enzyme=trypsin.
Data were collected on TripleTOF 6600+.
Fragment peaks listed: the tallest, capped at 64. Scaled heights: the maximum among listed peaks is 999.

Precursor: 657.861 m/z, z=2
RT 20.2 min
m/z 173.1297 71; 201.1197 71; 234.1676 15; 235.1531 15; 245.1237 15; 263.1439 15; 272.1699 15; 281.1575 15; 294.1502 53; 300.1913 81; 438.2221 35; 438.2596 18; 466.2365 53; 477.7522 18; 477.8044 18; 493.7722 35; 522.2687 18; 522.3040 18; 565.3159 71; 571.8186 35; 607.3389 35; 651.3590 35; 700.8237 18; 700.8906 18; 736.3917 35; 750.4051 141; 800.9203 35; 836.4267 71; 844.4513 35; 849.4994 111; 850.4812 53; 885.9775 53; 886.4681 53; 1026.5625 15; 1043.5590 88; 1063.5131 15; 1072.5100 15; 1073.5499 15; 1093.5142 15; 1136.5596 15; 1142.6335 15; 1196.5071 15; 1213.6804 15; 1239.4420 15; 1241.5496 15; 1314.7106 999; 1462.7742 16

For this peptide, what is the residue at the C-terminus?
Arginine, i.e. R.

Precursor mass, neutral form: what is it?
1313.707 Da, obtained as 2 × (m/z − 1.00728).

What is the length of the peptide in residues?
12 residues in total.

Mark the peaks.
522.3040: y4+
651.3590: y5+
750.4051: y6+
849.4994: y7+
493.7722: y8++
1043.5590: y9+
1142.6335: y10+
571.8186: y10++
1213.6804: y11+
607.3389: y11++
466.2365: b5+
565.3159: b6+
245.1237: y2-NH3+
1314.7106: prec+

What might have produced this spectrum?
TAVGHVVEFISR 0.99

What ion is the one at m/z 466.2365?
The ion b5+ gives the peak at m/z 466.2365; it corresponds to the first 5 residues (TAVGH), charge 1+.

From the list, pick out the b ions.
b5 and b6.

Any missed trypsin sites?
None present.